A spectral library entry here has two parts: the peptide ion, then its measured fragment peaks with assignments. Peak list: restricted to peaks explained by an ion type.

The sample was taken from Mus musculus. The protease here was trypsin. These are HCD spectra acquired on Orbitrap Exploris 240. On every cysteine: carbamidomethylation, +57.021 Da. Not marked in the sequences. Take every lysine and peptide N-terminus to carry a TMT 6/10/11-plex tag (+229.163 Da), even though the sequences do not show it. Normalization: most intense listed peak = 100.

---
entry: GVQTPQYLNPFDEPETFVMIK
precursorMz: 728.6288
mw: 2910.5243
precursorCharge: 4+
m_z: [120.0790,136.0737,199.1043,209.0887,217.1307,226.1148,227.0992,230.1669,245.1247,310.1343,328.1460,360.1498,376.2703,386.2545,389.1759,489.1908,489.3521,514.3102,587.3630,597.3464,615.3572,620.3902,719.4567,812.4694,840.4609,975.5325,1003.5248,1116.6086,1193.6586,1194.6587,1230.6487,1231.6467]
y: [90,71,9,10,13,26,23,15,7,23,9,26,81,14,10,23,71,44,13,16,85,100,32,13,65,13,32,11,11,13,19,26]
ion: ["imm. F","imm. Y","internal TP","internal EP-H2O","internal PF-CO","internal PQ","internal EP","tag ion","internal PF","internal PET-H2O","internal PET","internal PFD","y1","b2","internal PQY","internal PFDE","y2","b3","a4","b4-H2O","b4","y3","y4","a6","b6","a7","b7","b8","y8","y8 13C","b9","b9 13C"]
Reliability: near certain

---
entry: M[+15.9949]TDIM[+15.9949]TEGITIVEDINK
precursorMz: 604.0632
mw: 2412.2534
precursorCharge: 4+
m_z: [187.1412,201.1201,213.0834,215.1357,227.0627,229.1147,230.1663,231.0939,245.0730,254.1458,272.1562,288.1143,344.1400,376.2697,473.2846,490.3109,529.2736,593.2708,642.3565,678.3582,706.3519,718.4171,789.3871,829.4479,847.4576,853.3849,946.5245,954.4292,1019.4749,1076.4924,1083.4714,1140.4923,1336.6080]
y: [11,15,3,11,5,7,24,7,5,13,8,10,7,29,11,100,22,49,12,3,60,23,11,5,19,25,9,6,5,8,6,15,4]
ion: ["internal IT-CO","internal DI-CO","internal TE-H2O","internal IT","internal ED-H2O","internal DI","tag ion","internal TE","internal ED","internal GIT-H2O","internal GIT","internal TEG","internal VED","y1","y2-NH3","y2","b3-CH4SO","b3","b4-CH4SO","a4","b4","y4","b5-CH4SO","y5-H2O","y5","b5","y6","b6","b7-CH4SO","b8-CH4SO","b7","b8","b10-H2O"]
Reliability: near certain

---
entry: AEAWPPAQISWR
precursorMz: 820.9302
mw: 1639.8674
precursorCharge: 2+
m_z: [158.0901,159.0892,175.1163,230.1664,266.1455,273.2078,297.1506,301.2024,344.1663,361.1925,394.2023,402.2485,430.2433,448.2231,473.2848,501.2793,507.2840,561.3055,594.3150,659.3609,687.3549,857.4471,936.4914,937.4733,952.4900,954.4989,1080.5518,1140.5753,1211.6100,1340.6547]
y: [6,15,25,57,5,12,9,18,4,6,22,12,54,7,22,69,10,5,8,37,63,23,5,33,9,100,6,20,26,15]
ion: ["y1-NH3","imm. W","y1","tag ion","internal PPA","a1","internal PAQ","b1","y2-NH3","y2","internal PPAQ","a2","b2","y3","a3","b3","internal PPAQI","y4","internal PPAQIS","a4","b4","y7","y8-H2O","y8-NH3","b7","y8","b8","y9","y10","y11"]
Reliability: near certain

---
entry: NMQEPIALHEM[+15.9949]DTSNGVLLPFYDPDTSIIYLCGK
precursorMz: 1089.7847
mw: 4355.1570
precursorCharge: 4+
m_z: [110.0696,120.0788,136.0737,213.0832,217.1302,230.1663,245.1243,296.1190,314.1292,376.2704,433.2898,475.2467,523.2101,593.3179,603.3013,632.3276,696.8478,706.4002,732.3422,827.8760,869.4603,942.4752,978.9376,982.5423,1007.4475,1013.5101,1048.4717,1056.9796,1095.6257,1098.6005,1113.5189,1114.0221,1126.5944,1182.6539,1263.6528,1495.7836]
y: [14,13,17,26,31,34,31,12,17,21,55,11,62,100,23,11,25,67,61,26,96,34,15,70,75,42,20,52,11,10,25,41,46,10,16,24]
ion: ["imm. H","imm. F","imm. Y","internal DP","internal PF-CO","tag ion","internal PF","internal PDT-H2O","internal PDT","y1","y2","b2","internal PFYD","y3","b3","b9++","b10++","y4","b4","b12++","y5","b6","b15++","y6","b16++","b7","b17-NH3++","b17++","y7","a8","b18++","b18++ 13C","b8","y8","b9","y11"]
Reliability: near certain